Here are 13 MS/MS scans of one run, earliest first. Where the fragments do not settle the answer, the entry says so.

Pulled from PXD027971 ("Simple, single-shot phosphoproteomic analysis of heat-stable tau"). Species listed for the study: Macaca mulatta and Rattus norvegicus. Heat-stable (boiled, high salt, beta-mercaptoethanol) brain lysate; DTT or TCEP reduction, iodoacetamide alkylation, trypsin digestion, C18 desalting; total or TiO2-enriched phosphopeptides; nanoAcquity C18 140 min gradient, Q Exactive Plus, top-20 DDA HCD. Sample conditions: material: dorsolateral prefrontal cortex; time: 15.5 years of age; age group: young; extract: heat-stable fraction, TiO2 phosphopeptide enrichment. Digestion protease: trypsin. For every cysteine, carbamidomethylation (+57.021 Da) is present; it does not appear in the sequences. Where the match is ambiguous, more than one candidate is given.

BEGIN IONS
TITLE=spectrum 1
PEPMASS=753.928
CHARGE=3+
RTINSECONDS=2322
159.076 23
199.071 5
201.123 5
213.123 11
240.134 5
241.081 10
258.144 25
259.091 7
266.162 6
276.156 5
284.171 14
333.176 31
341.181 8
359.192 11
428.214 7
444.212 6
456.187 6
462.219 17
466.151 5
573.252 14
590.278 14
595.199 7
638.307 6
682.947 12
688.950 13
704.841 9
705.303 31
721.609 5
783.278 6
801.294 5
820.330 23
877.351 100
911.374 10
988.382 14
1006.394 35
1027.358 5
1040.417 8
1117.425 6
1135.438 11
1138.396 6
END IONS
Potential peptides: {"TGVTSTS[Phospho]DS[Phospho]EEEGDDQEGEK": 0.25, "TGVTS[Phospho]TS[Phospho]DSEEEGDDQEGEK": 0.25, "TGVTS[Phospho]TSDS[Phospho]EEEGDDQEGEK": 0.15, "TGVTST[Phospho]S[Phospho]DSEEEGDDQEGEK": 0.10, "anything else": 0.25}
The doubt is over which residue is modified.
Peaks accounted for, assuming the first: 159.076 (b2) | 201.123 (int VT) | 240.134 (b3-H2O) | 241.081 (int EE-H2O) | 258.144 (b3) | 259.091 (int EE) | 276.156 (y2) | 333.176 (y3) | 341.181 (b4-H2O) | 359.192 (b4) | 428.214 (b5-H2O) | 444.212 (y4-H2O) | 462.219 (y4) | 573.252 (y5-NH3) | 590.278 (y5) | 705.303 (y6) | 820.330 (y7) | 877.351 (y8) | 988.382 (y9-H2O) | 1006.394 (y9) | 1027.358 (b10-H3PO4) | 1117.425 (y10-H2O) | 1135.438 (y10)

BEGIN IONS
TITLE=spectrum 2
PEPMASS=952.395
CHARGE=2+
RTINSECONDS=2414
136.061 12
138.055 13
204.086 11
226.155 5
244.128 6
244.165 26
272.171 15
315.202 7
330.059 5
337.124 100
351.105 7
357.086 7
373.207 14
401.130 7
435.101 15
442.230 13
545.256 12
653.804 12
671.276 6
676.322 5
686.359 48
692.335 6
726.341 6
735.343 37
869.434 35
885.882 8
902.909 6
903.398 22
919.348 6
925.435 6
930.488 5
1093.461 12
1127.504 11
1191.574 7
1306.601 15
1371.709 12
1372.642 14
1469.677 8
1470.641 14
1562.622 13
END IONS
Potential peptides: {"S[Phospho]SEDVDGQHPAQEEAPK": 0.80, "SS[Phospho]EDVDGQHPAQEEAPK": 0.10}
The doubt is over which residue is modified.
Peaks accounted for, assuming the first: 226.155 (y2-H2O) | 244.165 (y2) | 315.202 (y3) | 401.130 (b4-H3PO4) | 653.804 (y12++) | 869.434 (y8) | 903.398 (p-H3PO4++) | 1191.574 (y11) | 1306.601 (y12) | 1562.622 (b15-H3PO4)

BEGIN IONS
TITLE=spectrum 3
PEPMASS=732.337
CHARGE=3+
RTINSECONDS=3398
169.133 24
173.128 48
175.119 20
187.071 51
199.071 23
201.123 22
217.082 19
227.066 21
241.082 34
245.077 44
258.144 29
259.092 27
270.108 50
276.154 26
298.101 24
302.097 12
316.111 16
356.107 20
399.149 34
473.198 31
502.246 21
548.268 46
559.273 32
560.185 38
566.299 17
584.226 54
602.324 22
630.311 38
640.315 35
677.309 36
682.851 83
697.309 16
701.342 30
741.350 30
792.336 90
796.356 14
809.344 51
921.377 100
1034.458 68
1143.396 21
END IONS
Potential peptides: {"[Acetyl]-SELNTKTS[Phospho]PATNQAAGPEEK": 0.65, "[Acetyl]-SELNTKTSPAT[Phospho]NQAAGPEEK": 0.10, "[Acetyl]-SELNTKT[Phospho]SPATNQAAGPEEK": 0.05, "[Acetyl]-SELNT[Phospho]KTSPATNQAAGPEEK": 0.05}
The doubt is over which residue is modified.
Peaks accounted for, assuming the first: 241.082 (b2-H2O) | 258.144 (y2-H2O) | 259.092 (b2) | 276.154 (y2) | 502.246 (y4) | 559.273 (y5) | 630.311 (y6) | 701.342 (y7) | 796.356 (y15-NH3++)

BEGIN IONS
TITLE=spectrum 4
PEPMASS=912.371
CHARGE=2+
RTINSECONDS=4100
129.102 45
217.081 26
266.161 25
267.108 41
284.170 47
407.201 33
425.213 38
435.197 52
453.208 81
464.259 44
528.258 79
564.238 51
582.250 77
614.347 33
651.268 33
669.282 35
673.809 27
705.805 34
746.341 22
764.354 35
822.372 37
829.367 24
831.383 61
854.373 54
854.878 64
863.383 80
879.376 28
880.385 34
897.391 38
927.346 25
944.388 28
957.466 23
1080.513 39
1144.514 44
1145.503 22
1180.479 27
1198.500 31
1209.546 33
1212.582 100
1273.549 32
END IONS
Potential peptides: {"ESVHESIDTMS[Phospho]PM[Oxidation]HK": 0.85, "ESVHESIDT[Phospho]MSPM[Oxidation]HK": 0.10}
The doubt is over which residue is modified.
Peaks accounted for, assuming the first: 129.102 (y1-H2O) | 217.081 (b2) | 266.161 (y2-H2O) | 267.108 (int HE) | 284.170 (y2) | 425.213 (a4) | 435.197 (b4-H2O) | 453.208 (b4) | 464.259 (y4-CH4SO) | 528.258 (y4) | 564.238 (b5-H2O) | 582.250 (b5) | 651.268 (b6-H2O) | 669.282 (b6) | 705.805 (y12-H3PO4++) | 764.354 (b7-H2O) | 829.367 (y7-H3PO4) | 863.383 (p-H3PO4++) | 879.376 (b8-H2O) | 897.391 (b8) | 927.346 (y7) | 944.388 (y8-H3PO4) | 1144.514 (y10-H3PO4) | 1198.500 (b11-H3PO4) | 1273.549 (y11-H3PO4)

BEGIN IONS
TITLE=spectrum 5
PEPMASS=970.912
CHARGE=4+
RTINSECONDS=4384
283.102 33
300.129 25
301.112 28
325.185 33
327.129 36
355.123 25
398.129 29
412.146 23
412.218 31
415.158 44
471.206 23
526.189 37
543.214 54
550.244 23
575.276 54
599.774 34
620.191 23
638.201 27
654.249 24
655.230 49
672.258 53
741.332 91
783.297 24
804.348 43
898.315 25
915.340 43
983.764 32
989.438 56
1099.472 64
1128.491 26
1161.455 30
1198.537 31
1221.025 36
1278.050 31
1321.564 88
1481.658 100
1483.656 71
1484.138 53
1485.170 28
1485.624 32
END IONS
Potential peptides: {"DQGNQEQDPNISNGEEEEEKEPGEVGTHNDNQEGK": 0.90}
Peaks accounted for: 283.102 (b3-H2O) | 300.129 (int QGN) | 301.112 (b3) | 325.185 (int PNI) | 327.129 (int DPN) | 398.129 (b4-NH3) | 412.218 (int PNIS) | 415.158 (b4) | 471.206 (y8++) | 526.189 (b5-NH3) | 543.214 (b5) | 550.244 (y10++) | 575.276 (y5) | 599.774 (y11++) | 654.249 (b6-H2O) | 655.230 (b6-NH3) | 672.258 (b6) | 741.332 (y14++) | 783.297 (b7-NH3) | 804.348 (y7) | 898.315 (b8-NH3) | 915.340 (b8) | 989.438 (y27+++) | 1099.472 (y10) | 1198.537 (y11) | 1221.025 (y22++) | 1278.050 (y23++) | 1321.564 (y24++) | 1481.658 (y14) | 1483.656 (y27++)

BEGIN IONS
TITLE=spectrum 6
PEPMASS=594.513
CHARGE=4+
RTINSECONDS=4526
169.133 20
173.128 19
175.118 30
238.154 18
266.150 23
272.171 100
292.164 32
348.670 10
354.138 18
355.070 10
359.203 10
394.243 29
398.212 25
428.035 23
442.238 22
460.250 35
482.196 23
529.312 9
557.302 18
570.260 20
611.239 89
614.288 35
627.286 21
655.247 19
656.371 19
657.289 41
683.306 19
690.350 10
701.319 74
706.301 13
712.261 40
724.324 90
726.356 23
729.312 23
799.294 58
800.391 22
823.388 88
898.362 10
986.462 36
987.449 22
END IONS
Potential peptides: {"TDHGAEIVYKS[Phospho]PVVSGDT[Phospho]SPR": 0.60, "TDHGAEIVYKS[Phospho]PVVSGDTS[Phospho]PR": 0.35}
The doubt is over which residue is modified.
Peaks accounted for, assuming the first: 175.118 (y1) | 272.171 (y2) | 292.164 (int YK) | 354.138 (b3) | 359.203 (y3) | 442.238 (y4-H3PO4) | 482.196 (b5) | 611.239 (b6) | 614.288 (y6-H3PO4) | 655.247 (y5) | 690.350 (b13-H3PO4++) | 701.319 (y7-H3PO4) | 712.261 (y6) | 724.324 (b7) | 799.294 (y7) | 800.391 (y8-H3PO4) | 823.388 (b8) | 898.362 (y8) | 986.462 (b9)

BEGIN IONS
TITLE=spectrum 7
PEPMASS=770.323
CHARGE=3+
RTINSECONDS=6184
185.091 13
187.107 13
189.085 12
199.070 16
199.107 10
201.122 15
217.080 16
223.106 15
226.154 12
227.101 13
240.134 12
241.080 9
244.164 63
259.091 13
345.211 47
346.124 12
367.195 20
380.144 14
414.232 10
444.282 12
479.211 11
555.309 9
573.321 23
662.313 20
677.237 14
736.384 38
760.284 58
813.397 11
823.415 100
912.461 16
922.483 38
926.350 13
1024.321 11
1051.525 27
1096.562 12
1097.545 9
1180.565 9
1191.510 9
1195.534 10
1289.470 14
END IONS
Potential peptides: {"SPLS[Phospho]PDT[Phospho]PSSEEVSYEVTPK": 0.85, "anything else": 0.15}
Peaks accounted for: 185.091 (b2) | 187.107 (int VS) | 189.085 (int SE-CO) | 199.070 (int SE-H2O) | 199.107 (int TP) | 201.122 (int VT) | 217.080 (int SE) | 226.154 (y2-H2O) | 241.080 (int EE-H2O) | 244.164 (y2) | 259.091 (int EE) | 345.211 (y3) | 346.124 (int SEE) | 367.195 (b4-H3PO4) | 380.144 (int SYE) | 444.282 (y4) | 479.211 (int EVSY) | 555.309 (y5-H2O) | 573.321 (y5) | 736.384 (y6) | 760.284 (b7-H3PO4) | 823.415 (y7) | 922.483 (y8) | 1051.525 (y9) | 1180.565 (y10)

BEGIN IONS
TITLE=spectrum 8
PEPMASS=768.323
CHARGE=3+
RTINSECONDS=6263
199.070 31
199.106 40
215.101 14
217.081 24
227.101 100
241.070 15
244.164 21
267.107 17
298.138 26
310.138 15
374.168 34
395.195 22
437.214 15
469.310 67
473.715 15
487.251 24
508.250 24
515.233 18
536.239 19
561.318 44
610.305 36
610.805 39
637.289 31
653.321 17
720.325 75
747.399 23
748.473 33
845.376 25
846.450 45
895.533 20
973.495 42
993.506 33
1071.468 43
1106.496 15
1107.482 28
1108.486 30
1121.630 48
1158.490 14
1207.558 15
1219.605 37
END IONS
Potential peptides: {"HEGLAET[Phospho]PETSPESLSFS[Phospho]PK": 0.65, "HEGLAET[Phospho]PETSPESLS[Phospho]FSPK": 0.30}
The doubt is over which residue is modified.
Peaks accounted for, assuming the first: 244.164 (y2) | 267.107 (b2) | 437.214 (b4) | 473.715 (b9-H3PO4++) | 487.251 (y9-H3PO4++) | 508.250 (b5) | 536.239 (y9++) | 637.289 (b6) | 720.325 (b7-H3PO4) | 747.399 (y7-H3PO4) | 845.376 (y7) | 973.495 (y9-H3PO4) | 1071.468 (y9) | 1158.490 (y10)

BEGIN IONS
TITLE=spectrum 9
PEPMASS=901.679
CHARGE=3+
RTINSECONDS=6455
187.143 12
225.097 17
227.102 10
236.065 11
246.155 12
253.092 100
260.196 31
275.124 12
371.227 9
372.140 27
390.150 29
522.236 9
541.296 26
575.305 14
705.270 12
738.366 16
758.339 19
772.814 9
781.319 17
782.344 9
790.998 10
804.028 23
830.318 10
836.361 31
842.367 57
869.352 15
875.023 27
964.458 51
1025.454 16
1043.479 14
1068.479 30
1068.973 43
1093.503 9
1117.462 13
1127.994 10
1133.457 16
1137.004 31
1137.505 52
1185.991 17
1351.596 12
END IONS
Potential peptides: {"DHHS[Phospho]THYRAS[Phospho]EEEPEYGEEIK": 0.35, "DHHST[Phospho]HYRAS[Phospho]EEEPEYGEEIK": 0.15, "DHHSTHY[Phospho]RAS[Phospho]EEEPEYGEEIK": 0.15, "DHHS[Phospho]THY[Phospho]RASEEEPEYGEEIK": 0.10, "anything else": 0.25}
The doubt is over which residue is modified.
Peaks accounted for, assuming the first: 225.097 (a2) | 253.092 (b2) | 260.196 (y2) | 371.227 (y3-H2O) | 372.140 (b3-H2O) | 390.150 (b3) | 575.305 (y5) | 705.270 (int PEYGEE) | 738.366 (y6) | 964.458 (y8) | 1093.503 (y9) | 1351.596 (y11)

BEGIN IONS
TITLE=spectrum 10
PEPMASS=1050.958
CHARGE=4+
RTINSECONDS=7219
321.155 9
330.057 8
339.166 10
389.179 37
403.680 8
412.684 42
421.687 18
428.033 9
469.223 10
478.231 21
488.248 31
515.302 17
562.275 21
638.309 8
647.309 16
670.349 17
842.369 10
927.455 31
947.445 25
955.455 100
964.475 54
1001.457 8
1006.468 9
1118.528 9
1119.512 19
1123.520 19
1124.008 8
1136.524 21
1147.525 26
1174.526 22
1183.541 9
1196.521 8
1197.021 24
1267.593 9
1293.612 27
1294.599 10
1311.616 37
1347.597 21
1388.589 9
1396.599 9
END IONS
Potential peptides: {"SRGEHSSTLPASTPS[Phospho]YTSGTSPTSLSSLEEDSDSS[Phospho]PSRR": 0.25, "SRGEHSSTLPASTPS[Phospho]YTSGTS[Phospho]PTSLSSLEEDSDSSPSRR": 0.05, "anything else": 0.70}
The doubt is over which residue is modified.
Peaks accounted for, assuming the first: 412.684 (b8-H2O++) | 421.687 (b8++) | 469.223 (b9-H2O++) | 478.231 (b9++) | 515.302 (y4) | 562.275 (b11++) | 647.309 (b13-H2O++) | 842.369 (b8) | 927.455 (a9) | 955.455 (b9) | 1136.524 (b23-H3PO4++) | 1293.612 (b13-H2O) | 1294.599 (b13-NH3) | 1311.616 (b13) | 1396.599 (y26-H3PO4++)

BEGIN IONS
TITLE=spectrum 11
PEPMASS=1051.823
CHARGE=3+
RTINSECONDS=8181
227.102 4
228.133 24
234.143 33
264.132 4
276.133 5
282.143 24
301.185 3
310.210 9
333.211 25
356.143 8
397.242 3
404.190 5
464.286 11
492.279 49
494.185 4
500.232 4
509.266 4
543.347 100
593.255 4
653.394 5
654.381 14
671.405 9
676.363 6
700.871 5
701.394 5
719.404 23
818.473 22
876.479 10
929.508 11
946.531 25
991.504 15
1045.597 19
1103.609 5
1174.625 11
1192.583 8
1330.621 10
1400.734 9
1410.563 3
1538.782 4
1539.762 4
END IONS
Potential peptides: {"VQPPSPLPSSIDS[Phospho]NSS[Phospho]PEEVQFQPIVSK": 0.30, "VQPPSPLPSSIDSNS[Phospho]S[Phospho]PEEVQFQPIVSK": 0.25, "VQPPSPLPSSIDS[Phospho]NS[Phospho]SPEEVQFQPIVSK": 0.10, "VQPPSPLPSS[Phospho]IDSNSS[Phospho]PEEVQFQPIVSK": 0.05, "anything else": 0.30}
The doubt is over which residue is modified.
Peaks accounted for, assuming the first: 227.102 (int PE) | 228.133 (b2) | 234.143 (y2) | 264.132 (int PPS-H2O) | 276.133 (int QF) | 282.143 (int PPS) | 310.210 (int PIV) | 333.211 (y3) | 356.143 (int PEE) | 397.242 (int PIVS) | 404.190 (int QFQ) | 492.279 (int PPSPL) | 500.232 (int PSSID) | 509.266 (b5) | 543.347 (y5) | 653.394 (y6-H2O) | 654.381 (y6-NH3) | 671.405 (y6) | 700.871 (y12++) | 701.394 (b7-H2O) | 719.404 (b7) | 818.473 (y7) | 929.508 (y8-NH3) | 946.531 (y8) | 1045.597 (y9) | 1103.609 (b11) | 1400.734 (y12)

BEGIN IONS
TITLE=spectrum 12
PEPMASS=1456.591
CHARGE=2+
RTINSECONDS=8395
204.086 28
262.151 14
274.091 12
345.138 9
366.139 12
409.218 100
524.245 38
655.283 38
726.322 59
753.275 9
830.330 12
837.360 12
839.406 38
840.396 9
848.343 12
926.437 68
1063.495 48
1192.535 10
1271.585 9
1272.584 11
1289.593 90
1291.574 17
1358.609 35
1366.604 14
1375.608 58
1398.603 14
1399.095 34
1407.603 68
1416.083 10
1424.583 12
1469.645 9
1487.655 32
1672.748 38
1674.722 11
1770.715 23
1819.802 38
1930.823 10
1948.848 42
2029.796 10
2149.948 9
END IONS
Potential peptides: {"SEQSSM[Oxidation]SIEFGQES[Phospho]PEHSLAMDFSR": 0.99}
Peaks accounted for: 262.151 (y2) | 345.138 (b3) | 409.218 (y3) | 524.245 (y4) | 655.283 (y5) | 726.322 (y6) | 753.275 (b7) | 839.406 (y7) | 848.343 (b8-H2O) | 926.437 (y8) | 1063.495 (y9) | 1192.535 (y10) | 1271.585 (y11-H2O) | 1272.584 (y11-H2O isotope) | 1289.593 (y11) | 1358.609 (y12-H3PO4) | 1407.603 (p-H3PO4++) | 1424.583 (p-CH4SO++) | 1487.655 (y13-H3PO4) | 1672.748 (y15-H3PO4) | 1770.715 (y15) | 1819.802 (y16-H3PO4) | 1948.848 (y17-H3PO4) | 2029.796 (y17-NH3)

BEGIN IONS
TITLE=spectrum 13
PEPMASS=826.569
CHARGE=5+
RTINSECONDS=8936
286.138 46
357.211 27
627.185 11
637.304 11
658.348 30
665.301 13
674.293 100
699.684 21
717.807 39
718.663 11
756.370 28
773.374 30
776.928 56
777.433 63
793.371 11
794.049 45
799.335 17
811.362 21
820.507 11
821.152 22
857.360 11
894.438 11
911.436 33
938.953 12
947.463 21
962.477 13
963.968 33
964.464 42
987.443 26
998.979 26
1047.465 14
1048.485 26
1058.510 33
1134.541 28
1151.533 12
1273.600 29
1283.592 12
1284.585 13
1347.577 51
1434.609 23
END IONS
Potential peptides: {"QS[Phospho]PDHPTVGAGVLHITENGPTEVDYSPSDM[Oxidation]QDSSLSHK": 0.45, "QSPDHPTVGAGVLHITENGPT[Phospho]EVDYSPSDM[Oxidation]QDSSLSHK": 0.05, "anything else": 0.50}
The doubt is over which residue is modified.
Peaks accounted for, assuming the first: 627.185 (b5-H2O) | 658.348 (y6) | 674.293 (y12++) | 717.807 (y13++) | 773.374 (y7) | 799.335 (y14++) | 987.443 (b19-NH3++) | 1347.577 (y12) | 1434.609 (y13)